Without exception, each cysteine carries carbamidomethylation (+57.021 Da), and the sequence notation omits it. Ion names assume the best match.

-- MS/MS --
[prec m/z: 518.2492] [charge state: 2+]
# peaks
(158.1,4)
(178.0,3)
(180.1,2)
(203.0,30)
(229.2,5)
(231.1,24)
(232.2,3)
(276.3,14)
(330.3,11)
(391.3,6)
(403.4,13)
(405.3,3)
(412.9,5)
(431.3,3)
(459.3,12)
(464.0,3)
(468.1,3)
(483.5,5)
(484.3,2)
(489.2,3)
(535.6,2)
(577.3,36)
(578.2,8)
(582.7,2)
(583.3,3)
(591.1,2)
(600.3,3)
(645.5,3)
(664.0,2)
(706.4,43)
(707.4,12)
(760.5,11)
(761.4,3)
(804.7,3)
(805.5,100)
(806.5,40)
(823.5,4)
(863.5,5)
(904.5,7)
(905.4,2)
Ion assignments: 805.5: y(6)+, 706.4: y(5)+, 806.5: y(6)+ iso1, 577.3: y(4)+, 231.1: b(2)+, 276.3: y(2)+, 403.4: y(6)++, 459.3: b(4)+, 707.4: y(5)+ iso1, 760.5: b(6)+, 330.3: b(3)+, 578.2: y(4)+ iso1, 904.5: y(7)+, 391.3: y(3)+, 158.1: y(1)-NH3+, 431.3: a(4)+, 761.4: b(6)+ iso1, 645.5: b(5)+, 905.4: y(7)+ iso1
Rank 1: MVVEWDTR
How sure: 99%
Elemental formula: C45H70N12O14S; Monoisotopic mass: 1034.4855 Da; Precursor error: -1.6 ppm; Bonds covered: 6 of 7; Precursor neutral mass: 1034.484 Da; Order not shown by the fragments: T7-R8

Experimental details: The sample was digested using trypsin. Note that the instrument was LTQ Orbitrap Velos. Expect fragment mass errors of up to 0.5 m/z.